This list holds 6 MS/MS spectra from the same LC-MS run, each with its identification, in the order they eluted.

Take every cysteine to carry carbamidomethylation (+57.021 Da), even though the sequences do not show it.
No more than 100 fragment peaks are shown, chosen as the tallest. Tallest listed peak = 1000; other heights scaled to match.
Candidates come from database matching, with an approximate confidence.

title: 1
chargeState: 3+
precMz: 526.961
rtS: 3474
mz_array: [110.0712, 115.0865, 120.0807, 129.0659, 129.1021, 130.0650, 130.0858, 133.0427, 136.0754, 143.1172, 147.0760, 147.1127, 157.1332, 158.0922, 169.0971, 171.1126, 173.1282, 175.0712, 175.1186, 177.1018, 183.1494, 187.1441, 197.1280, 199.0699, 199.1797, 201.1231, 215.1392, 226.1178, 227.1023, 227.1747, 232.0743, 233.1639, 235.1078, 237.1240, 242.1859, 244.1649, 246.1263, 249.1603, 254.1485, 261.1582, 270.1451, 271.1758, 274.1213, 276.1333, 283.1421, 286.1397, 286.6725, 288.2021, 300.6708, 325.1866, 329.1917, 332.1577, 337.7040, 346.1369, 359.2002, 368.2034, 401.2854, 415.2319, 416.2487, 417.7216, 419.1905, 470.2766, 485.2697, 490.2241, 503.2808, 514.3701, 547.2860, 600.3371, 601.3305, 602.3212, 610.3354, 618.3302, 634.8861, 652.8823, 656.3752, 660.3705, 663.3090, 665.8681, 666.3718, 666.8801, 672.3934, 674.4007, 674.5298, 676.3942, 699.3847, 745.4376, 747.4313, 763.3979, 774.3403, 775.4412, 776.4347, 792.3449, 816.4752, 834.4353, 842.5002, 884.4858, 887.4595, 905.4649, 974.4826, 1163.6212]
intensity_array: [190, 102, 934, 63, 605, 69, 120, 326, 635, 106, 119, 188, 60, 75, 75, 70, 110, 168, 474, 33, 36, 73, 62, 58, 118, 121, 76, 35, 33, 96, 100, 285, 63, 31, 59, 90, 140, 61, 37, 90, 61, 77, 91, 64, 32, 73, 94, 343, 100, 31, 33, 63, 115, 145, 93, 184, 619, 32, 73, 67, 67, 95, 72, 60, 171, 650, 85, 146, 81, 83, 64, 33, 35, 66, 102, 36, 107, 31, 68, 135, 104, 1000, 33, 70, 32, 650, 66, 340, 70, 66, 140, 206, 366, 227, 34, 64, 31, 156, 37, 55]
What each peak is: 175.1186 -> y1, 288.2021 -> y2, 401.2854 -> y3, 514.3701 -> y4, 674.4007 -> y5, 337.7040 -> y5++, 745.4376 -> y6, 816.4752 -> y7, 1163.6212 -> y10, 175.0712 -> b2, 416.2487 -> b4, 503.2808 -> b5, 600.3371 -> b6, 300.6708 -> b6++, 763.3979 -> b7, 834.4353 -> b8, 417.7216 -> b8++, 905.4649 -> b9, 158.0922 -> y1-NH3, 271.1758 -> y2-NH3, 329.1917 -> y5-NH3++, 270.1451 -> b3-H2O, 485.2697 -> b5-H2O, 887.4595 -> b9-H2O, 147.0760 -> a2, 173.1282 -> int SL-CO, 199.1797 -> int LL-CO, 201.1231 -> int SL, 227.1747 -> int LL, 232.0743 -> int AC, 235.1078 -> int YA, 242.1859 -> int LK, 246.1263 -> int CL-CO, 274.1213 -> int CL, 332.1577 -> int PYA, 419.1905 -> int SPYA, 133.0427 -> C(cam) immonium, 136.0754 -> Y immonium
Peptide call: SSLKSPYAACLLIR
Confidence: firm
Not ruled out: -
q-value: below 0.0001

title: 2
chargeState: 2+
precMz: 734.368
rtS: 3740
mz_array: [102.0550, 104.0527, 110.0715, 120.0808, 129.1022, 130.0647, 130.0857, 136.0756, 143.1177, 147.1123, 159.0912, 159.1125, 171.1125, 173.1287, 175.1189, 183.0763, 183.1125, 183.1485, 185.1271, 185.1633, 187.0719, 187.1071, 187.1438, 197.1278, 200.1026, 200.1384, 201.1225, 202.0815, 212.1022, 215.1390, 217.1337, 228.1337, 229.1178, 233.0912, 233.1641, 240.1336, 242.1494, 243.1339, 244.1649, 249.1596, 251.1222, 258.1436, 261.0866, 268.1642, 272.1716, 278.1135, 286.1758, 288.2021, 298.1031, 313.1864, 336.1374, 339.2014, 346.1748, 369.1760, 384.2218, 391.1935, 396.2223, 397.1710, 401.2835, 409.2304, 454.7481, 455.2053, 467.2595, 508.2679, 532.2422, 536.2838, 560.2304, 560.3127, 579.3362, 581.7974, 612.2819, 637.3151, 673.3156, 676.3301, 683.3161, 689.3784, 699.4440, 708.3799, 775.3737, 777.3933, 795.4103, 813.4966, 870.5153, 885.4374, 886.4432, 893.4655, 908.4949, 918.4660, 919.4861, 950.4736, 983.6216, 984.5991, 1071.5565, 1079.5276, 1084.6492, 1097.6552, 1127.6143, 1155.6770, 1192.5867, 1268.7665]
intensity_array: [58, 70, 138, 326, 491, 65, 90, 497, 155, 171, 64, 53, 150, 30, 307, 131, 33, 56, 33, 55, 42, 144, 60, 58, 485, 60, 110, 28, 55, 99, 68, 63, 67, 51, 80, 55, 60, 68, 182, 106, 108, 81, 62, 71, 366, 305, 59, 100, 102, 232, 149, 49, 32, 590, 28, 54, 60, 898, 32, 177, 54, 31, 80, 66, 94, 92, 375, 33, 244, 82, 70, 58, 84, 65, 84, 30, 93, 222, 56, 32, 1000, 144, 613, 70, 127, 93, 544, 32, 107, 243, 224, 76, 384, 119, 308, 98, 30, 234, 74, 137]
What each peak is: 175.1189 -> y1, 272.1716 -> y2, 409.2304 -> y3, 579.3362 -> y5, 708.3799 -> y6, 795.4103 -> y7, 908.4949 -> y8, 454.7481 -> y8++, 1071.5565 -> y9, 536.2838 -> y9++, 183.0763 -> b2, 298.1031 -> b3, 397.1710 -> b4, 560.2304 -> b5, 673.3156 -> b6, 777.3933 -> y7-H2O, 369.1760 -> a4, 532.2422 -> a5, 102.0550 -> E immonium, 110.0715 -> H immonium, 136.0756 -> Y immonium
Peptide call: [Gln->pyro-Glu]-QADVYISEGLHPR
Confidence: firm
Not ruled out: -
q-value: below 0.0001

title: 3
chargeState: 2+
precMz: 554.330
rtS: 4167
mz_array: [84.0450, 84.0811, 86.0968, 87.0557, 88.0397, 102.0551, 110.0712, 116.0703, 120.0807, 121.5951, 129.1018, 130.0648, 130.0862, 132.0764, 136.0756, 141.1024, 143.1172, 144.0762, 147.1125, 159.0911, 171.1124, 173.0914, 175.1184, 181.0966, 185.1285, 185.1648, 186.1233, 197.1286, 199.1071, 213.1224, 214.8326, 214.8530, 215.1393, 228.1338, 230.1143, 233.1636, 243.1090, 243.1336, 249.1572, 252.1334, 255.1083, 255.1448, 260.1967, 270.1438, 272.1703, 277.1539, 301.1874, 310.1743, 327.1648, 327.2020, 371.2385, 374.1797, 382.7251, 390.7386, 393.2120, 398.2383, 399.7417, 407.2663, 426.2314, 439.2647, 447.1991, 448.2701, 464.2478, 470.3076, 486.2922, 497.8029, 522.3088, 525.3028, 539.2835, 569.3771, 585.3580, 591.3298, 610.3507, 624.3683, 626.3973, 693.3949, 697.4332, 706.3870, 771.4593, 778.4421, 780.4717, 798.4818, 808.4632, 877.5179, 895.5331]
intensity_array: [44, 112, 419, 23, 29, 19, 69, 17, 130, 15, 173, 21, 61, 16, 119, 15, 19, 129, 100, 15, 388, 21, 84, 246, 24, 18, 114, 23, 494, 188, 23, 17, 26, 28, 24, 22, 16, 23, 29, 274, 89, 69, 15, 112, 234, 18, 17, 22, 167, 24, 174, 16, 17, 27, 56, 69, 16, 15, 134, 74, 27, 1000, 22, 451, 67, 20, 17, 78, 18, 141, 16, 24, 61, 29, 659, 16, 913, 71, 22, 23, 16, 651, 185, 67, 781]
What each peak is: 175.1184 -> y1, 272.1703 -> y2, 371.2385 -> y3, 470.3076 -> y4, 569.3771 -> y5, 626.3973 -> y6, 697.4332 -> y7, 798.4818 -> y8, 399.7417 -> y8++, 895.5331 -> y9, 448.2701 -> y9++, 497.8029 -> y10++, 213.1224 -> b2, 310.1743 -> b3, 539.2835 -> b6, 255.1448 -> y2-NH3, 780.4717 -> y8-H2O, 390.7386 -> y8-H2O++, 877.5179 -> y9-H2O, 439.2647 -> y9-H2O++, 393.2120 -> b4-H2O, 464.2478 -> b5-H2O, 185.1285 -> a2, 171.1124 -> int PT-CO, 173.0914 -> int TA, 181.0966 -> int PT-H2O, 197.1286 -> int VP, 199.1071 -> int PT, 228.1338 -> int AGV, 230.1143 -> int TAG, 252.1334 -> int PTA-H2O, 270.1438 -> int PTA, 327.1648 -> int PTAG, 327.2020 -> int AGVV, 426.2314 -> int PTAGV, 525.3028 -> int PTAGVV
Peptide call: [Acetyl]-AVPTAGVVVPR
Confidence: firm
Not ruled out: -
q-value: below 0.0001

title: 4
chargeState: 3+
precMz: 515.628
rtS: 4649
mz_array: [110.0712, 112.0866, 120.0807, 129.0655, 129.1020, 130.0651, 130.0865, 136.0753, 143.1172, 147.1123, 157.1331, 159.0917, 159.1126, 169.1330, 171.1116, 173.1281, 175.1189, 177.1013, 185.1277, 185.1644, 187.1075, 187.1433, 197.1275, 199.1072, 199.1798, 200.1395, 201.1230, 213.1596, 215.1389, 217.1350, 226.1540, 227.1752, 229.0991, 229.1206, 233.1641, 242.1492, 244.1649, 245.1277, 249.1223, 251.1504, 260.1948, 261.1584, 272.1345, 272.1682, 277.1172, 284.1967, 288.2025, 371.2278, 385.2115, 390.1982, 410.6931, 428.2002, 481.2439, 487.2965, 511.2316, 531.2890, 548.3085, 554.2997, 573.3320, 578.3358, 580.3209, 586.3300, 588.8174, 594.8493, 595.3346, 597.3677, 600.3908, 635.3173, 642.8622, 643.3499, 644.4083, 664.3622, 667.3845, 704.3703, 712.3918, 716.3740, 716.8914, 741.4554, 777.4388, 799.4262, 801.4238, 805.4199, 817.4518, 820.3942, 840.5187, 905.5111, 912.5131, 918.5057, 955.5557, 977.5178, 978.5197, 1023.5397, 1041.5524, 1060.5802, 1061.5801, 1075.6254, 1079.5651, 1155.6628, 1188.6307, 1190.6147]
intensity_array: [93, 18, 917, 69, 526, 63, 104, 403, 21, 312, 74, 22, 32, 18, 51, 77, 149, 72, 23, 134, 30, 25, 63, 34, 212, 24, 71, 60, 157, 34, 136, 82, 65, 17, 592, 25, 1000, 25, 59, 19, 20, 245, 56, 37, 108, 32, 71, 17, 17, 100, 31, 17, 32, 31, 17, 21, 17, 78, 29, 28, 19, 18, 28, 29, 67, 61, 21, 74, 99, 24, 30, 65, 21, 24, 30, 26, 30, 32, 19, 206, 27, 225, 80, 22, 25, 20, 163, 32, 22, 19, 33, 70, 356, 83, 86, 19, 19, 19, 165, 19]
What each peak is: 147.1123 -> y1, 244.1649 -> y2, 741.4554 -> y6, 371.2278 -> y6++, 840.5187 -> y7, 955.5557 -> y8, 1155.6628 -> y10, 578.3358 -> y10++, 642.8622 -> y11++, 261.1584 -> b2, 390.1982 -> b3, 129.1020 -> y1-H2O, 130.0865 -> y1-NH3, 226.1540 -> y2-H2O, 233.1641 -> a2, 112.0866 -> R-NH3 immonium, 120.0807 -> F immonium
Peptide call: LFEISDVILRDPK
Confidence: firm
Not ruled out: -
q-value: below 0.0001
Likely interfering peptide: GALIKPWIFQEIK/3 at m/z 514.97, with 129.0655 -> b2, 242.1492 -> b3, 260.1948 -> y2, 664.3622 -> y5, 777.4388 -> y6, 1060.5802 -> y8

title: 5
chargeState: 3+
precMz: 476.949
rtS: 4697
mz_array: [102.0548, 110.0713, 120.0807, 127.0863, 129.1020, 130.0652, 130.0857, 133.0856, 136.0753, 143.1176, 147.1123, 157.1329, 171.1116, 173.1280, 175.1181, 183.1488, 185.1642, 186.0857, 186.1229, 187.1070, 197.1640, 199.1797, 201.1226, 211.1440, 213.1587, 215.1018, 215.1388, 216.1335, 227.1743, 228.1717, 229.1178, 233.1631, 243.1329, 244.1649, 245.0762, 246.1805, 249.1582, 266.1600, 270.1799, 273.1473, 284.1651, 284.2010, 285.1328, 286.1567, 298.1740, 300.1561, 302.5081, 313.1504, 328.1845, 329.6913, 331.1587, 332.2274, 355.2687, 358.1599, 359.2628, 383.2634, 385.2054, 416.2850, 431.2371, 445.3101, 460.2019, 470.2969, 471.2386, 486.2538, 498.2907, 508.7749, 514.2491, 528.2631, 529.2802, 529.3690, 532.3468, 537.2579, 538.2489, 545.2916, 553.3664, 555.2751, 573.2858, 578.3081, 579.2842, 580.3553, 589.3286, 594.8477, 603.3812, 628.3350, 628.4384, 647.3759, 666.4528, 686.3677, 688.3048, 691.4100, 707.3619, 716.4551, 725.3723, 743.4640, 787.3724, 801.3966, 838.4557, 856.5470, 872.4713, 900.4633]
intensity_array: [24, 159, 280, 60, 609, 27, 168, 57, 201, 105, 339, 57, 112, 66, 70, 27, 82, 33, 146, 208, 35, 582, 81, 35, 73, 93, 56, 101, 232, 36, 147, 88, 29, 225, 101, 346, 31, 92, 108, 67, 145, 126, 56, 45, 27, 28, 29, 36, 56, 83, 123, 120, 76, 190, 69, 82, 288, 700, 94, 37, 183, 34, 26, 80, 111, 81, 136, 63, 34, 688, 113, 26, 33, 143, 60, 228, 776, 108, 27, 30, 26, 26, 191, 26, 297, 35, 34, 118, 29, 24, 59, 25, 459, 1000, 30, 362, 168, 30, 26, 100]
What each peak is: 147.1123 -> y1, 246.1805 -> y2, 359.2628 -> y3, 416.2850 -> y4, 529.3690 -> y5, 628.4384 -> y6, 743.4640 -> y7, 856.5470 -> y8, 216.1335 -> b2, 331.1587 -> b3, 460.2019 -> b4, 573.2858 -> b5, 686.3677 -> b6, 801.3966 -> b7, 900.4633 -> b8, 129.1020 -> y1-H2O, 130.0857 -> y1-NH3, 228.1717 -> y2-H2O, 313.1504 -> b3-H2O, 555.2751 -> b5-H2O, 545.2916 -> a5, 872.4713 -> a8, 143.1176 -> int LG-CO, 171.1116 -> int LG, 185.1642 -> int VL-CO, 187.1070 -> int DV-CO, 201.1226 -> int ID-CO, 213.1587 -> int VL, 215.1018 -> int DV, 215.1388 -> int EL-CO, 229.1178 -> int ID, 243.1329 -> int EL, 245.0762 -> int DE, 270.1799 -> int VLG, 328.1845 -> int IDV, 358.1599 -> int DEL, 383.2634 -> int VLGI, 385.2054 -> int DVLG, 486.2538 -> int KDEL, 102.0548 -> E immonium
Peptide call: SKDELIDVLGIVK
Confidence: firm
Not ruled out: -
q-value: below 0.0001
Likely interfering peptide: ILFFFHK/2 at m/z 476.28, with 227.1743 -> b2, 431.2371 -> y3, 578.3081 -> y4, 725.3723 -> y5, 838.4557 -> y6

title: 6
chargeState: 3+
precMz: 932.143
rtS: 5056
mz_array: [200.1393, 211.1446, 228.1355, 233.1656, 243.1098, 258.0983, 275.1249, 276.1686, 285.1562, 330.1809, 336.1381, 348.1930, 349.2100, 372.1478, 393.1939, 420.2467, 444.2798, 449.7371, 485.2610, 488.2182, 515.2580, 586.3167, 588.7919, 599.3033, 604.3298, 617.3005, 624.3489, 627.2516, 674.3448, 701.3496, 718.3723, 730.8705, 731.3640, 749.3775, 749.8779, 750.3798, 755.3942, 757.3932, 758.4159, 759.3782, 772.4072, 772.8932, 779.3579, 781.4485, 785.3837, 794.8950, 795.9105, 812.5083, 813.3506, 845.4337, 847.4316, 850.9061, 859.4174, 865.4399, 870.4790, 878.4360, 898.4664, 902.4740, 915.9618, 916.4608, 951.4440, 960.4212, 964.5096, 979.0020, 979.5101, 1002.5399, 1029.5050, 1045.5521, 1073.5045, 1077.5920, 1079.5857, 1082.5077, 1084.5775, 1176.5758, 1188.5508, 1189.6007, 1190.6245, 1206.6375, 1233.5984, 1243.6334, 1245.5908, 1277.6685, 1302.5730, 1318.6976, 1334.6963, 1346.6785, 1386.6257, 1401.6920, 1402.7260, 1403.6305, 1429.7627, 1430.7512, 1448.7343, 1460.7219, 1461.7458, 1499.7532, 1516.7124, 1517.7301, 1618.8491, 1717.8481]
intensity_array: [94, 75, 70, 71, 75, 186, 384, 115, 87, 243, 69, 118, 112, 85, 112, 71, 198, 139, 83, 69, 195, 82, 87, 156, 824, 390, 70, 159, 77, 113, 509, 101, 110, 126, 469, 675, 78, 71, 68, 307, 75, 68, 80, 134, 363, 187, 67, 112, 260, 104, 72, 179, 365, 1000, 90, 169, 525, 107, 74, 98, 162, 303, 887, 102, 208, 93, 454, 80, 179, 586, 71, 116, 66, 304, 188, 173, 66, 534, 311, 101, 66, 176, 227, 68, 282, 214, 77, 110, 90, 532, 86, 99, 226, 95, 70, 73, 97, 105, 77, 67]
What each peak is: 349.2100 -> y3, 420.2467 -> y4, 604.3298 -> y6, 718.3723 -> y7, 865.4399 -> y8, 964.5096 -> y9, 1077.5920 -> y10, 1206.6375 -> y11, 1277.6685 -> y12, 1334.6963 -> y13, 1448.7343 -> y14, 1618.8491 -> y16, 275.1249 -> b2, 485.2610 -> b4, 599.3033 -> b5, 785.3837 -> b6, 393.1939 -> b6++, 898.4664 -> b7, 449.7371 -> b7++, 1029.5050 -> b8, 515.2580 -> b8++, 1176.5758 -> b9, 588.7919 -> b9++, 1233.5984 -> b10, 617.3005 -> b10++, 1346.6785 -> b11, 1460.7219 -> b12, 730.8705 -> b12++, 1517.7301 -> b13, 759.3782 -> b13++, 794.8950 -> b14++, 859.4174 -> b15++, 915.9618 -> b16++, 586.3167 -> y6-H2O, 701.3496 -> y7-NH3, 847.4316 -> y8-H2O, 1189.6007 -> y11-NH3, 772.4072 -> y15-H2O++, 772.8932 -> y15-NH3++, 750.3798 -> b13-H2O++, 850.9061 -> b15-NH3++, 757.3932 -> a6, 200.1393 -> int LN-CO, 211.1446 -> int PL, 228.1355 -> int LN, 243.1098 -> int NGA, 285.1562 -> int GLN, 336.1381 -> int MFG, 624.3489 -> int PLNWI, 755.3942 -> int PLNWIM, 916.4608 -> b16++ M+1
Peptide call: HHPLNWIMFGLNGAEIVFNPSATTK
Confidence: firm
Not ruled out: -
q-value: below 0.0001

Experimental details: Sample source (organism): Nasonia vitripennis. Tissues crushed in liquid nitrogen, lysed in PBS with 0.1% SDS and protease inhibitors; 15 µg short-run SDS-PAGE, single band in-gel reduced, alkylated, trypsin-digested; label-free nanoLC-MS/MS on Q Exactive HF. Digestion of the proteins employed trypsin. MS/MS acquired on Q Exactive HF.